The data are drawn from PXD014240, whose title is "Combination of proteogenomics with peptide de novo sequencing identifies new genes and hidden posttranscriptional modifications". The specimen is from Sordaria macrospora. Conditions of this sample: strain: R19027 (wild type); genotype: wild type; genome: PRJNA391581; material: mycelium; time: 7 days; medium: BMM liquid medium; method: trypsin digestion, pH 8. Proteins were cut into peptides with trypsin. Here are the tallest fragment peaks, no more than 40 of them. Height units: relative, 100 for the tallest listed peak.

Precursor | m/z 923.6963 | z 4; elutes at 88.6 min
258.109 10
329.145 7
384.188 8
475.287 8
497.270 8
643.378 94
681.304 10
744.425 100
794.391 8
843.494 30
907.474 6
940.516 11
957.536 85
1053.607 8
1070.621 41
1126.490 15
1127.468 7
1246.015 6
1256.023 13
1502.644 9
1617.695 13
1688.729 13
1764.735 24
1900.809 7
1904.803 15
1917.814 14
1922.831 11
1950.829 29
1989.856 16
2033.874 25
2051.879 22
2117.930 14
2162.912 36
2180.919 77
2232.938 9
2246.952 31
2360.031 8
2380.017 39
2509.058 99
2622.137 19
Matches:
#1 DFPESMKETASHEQFWTEAQELLNVTPASQIK - 0.90
Mods: none
Share of listed intensity explained: 78%
Backbone bonds with an ion: 13 of 31
Precursor neutral mass: 3690.756 Da
Fragment ions: 258.109 -> int(EQ) | 329.145 -> int(EAQ) | 384.188 -> int(PASQ) | 475.287 -> y4 | 497.270 -> int(PASQI) | 643.378 -> y6 | 744.425 -> y7 | 843.494 -> y8 | 940.516 -> y9-NH3 | 957.536 -> y9 | 1070.621 -> y10 | 1126.490 -> b19++ | 1617.695 -> b14 | 1922.831 -> a16 | 1950.829 -> b16 | 2033.874 -> b17-H2O | 2051.879 -> b17 | 2162.912 -> b18-H2O | 2180.919 -> b18 | 2380.017 -> b20 | 2509.058 -> b21 | 2622.137 -> b22